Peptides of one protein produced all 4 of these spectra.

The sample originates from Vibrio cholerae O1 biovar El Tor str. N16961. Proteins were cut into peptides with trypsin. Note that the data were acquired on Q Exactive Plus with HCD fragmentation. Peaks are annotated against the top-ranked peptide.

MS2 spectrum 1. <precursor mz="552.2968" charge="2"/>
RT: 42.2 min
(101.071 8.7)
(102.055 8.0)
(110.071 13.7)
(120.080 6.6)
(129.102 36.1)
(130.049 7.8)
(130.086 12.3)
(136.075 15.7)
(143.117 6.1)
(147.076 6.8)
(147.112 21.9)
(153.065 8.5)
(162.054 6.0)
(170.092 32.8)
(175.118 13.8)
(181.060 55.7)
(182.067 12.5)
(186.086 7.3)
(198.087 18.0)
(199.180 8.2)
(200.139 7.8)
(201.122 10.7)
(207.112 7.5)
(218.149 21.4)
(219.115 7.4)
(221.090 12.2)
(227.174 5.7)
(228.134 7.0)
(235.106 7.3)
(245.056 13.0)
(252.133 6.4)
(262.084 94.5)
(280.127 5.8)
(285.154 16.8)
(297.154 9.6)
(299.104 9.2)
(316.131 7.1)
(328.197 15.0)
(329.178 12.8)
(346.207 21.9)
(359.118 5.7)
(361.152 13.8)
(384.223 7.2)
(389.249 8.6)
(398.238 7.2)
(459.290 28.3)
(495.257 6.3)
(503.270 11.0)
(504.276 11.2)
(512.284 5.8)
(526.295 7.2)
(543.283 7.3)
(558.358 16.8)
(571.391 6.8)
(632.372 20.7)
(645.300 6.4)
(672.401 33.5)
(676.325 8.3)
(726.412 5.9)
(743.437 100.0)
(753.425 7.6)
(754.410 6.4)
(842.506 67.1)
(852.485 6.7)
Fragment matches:
147.112 → y1
218.149 → y2
346.207 → y3
459.290 → y4
558.358 → y5
672.401 → y6
743.437 → y7
842.506 → y8
262.084 → b2
361.152 → b3
645.300 → b6
129.102 → y1-H2O
130.086 → y1-NH3
200.139 → y2-H2O
201.122 → y2-NH3
328.197 → y3-H2O
329.178 → y3-NH3
726.412 → y7-NH3
198.087 → b2-CH4SO
245.056 → b2-NH3
297.154 → b3-CH4SO
186.086 → int. AN
285.154 → int. VAN
384.223 → int. VANV
398.238 → int. ANVL
101.071 → immonium Q
Ranked matches:
#1 NM[Oxidation]VANVLQAK | 99%

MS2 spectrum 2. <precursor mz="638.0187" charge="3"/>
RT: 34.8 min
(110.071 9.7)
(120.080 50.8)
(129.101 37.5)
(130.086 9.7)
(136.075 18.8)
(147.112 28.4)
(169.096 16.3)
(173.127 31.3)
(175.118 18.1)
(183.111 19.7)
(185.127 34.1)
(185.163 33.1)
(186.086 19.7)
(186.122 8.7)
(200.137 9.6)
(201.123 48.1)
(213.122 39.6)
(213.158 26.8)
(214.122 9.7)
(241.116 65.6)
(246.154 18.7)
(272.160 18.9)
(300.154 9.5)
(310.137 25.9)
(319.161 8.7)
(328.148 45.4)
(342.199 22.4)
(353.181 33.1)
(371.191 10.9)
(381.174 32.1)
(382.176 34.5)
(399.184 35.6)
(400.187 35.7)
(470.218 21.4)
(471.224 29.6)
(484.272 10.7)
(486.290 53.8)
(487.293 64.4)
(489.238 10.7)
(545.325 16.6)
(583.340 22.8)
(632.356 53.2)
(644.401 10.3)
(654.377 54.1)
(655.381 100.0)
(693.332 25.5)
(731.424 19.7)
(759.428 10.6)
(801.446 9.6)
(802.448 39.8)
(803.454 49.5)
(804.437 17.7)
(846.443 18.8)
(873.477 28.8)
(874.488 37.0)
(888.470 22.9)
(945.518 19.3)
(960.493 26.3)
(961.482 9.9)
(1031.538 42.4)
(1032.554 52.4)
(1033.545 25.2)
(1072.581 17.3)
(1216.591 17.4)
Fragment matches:
147.112 → y1
545.325 → y5
632.356 → y6
731.424 → y7
846.443 → y8
960.493 → y9
1031.538 → y10
213.158 → b2
342.199 → b3
583.340 → b6
129.101 → y1-H2O
130.086 → y1-NH3
185.163 → a2
Ranked matches:
#1 VLEVAAIGQANDVSGELVK | 99%

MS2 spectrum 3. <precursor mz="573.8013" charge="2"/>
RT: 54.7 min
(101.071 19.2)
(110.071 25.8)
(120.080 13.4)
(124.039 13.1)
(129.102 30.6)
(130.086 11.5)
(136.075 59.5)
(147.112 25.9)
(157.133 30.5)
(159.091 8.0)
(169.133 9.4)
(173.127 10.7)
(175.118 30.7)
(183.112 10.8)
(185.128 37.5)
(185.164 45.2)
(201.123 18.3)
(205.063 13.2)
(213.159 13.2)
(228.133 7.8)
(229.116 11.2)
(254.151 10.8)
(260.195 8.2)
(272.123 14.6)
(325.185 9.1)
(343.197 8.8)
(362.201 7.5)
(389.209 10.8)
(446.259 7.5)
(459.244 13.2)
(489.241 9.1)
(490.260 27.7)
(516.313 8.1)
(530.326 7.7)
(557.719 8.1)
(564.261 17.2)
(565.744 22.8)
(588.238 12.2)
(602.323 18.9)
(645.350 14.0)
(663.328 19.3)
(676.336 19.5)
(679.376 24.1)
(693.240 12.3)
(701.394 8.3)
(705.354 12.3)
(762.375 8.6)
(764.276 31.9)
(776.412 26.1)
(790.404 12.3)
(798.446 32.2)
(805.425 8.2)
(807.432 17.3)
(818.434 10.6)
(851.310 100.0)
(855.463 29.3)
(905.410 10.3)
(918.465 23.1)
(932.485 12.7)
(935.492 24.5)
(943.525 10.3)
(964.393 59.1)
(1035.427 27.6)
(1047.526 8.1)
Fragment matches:
175.118 → y1
489.241 → y4
602.323 → y5
701.394 → y6
798.446 → y7
855.463 → y8
101.071 → a2
136.075 → immonium Y
Ranked matches:
#1 GAYGPVLQEGR | 99%

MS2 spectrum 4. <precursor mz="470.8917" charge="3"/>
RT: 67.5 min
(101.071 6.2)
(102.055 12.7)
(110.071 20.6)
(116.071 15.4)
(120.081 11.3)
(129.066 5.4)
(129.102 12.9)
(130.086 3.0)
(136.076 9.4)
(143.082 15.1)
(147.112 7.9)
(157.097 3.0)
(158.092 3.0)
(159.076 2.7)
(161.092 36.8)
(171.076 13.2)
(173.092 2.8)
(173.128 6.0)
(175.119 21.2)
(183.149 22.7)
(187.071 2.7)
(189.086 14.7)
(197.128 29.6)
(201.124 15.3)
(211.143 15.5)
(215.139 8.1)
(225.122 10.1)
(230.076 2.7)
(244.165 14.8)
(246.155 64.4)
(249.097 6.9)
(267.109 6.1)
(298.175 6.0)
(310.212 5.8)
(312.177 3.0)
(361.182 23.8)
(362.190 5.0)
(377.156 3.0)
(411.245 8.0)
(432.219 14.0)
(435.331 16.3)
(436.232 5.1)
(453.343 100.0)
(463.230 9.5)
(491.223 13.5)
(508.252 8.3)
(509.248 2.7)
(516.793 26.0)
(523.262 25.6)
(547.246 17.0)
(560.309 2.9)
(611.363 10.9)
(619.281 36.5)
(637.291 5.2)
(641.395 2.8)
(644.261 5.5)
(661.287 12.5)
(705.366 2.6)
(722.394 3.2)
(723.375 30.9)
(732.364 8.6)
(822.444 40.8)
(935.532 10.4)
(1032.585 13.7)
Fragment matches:
175.119 → y1
246.155 → y2
361.182 → y3
432.219 → y4
547.246 → y5
661.287 → y6
637.291 → b5
158.092 → y1-NH3
644.261 → y6-NH3
225.122 → b2-H2O
491.223 → b4-H2O
619.281 → b5-H2O
732.364 → b6-H2O
102.055 → a1
215.139 → a2
508.252 → int. LEHQ
101.071 → immonium Q
110.071 → immonium H
Ranked matches:
#1 ELEHQLNDADAR | 99%

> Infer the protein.
Long-chain-fatty-acid--CoA ligase (VC_1985, Q9KQL3).

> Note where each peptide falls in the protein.
ELEHQLNDADAR (112-123), NMVANVLQAK (230-239), GAYGPVLQEGR (240-250), VLEVAAIGQANDVSGELVK (481-499).

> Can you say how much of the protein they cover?
9%, that is 52 of 566 residues.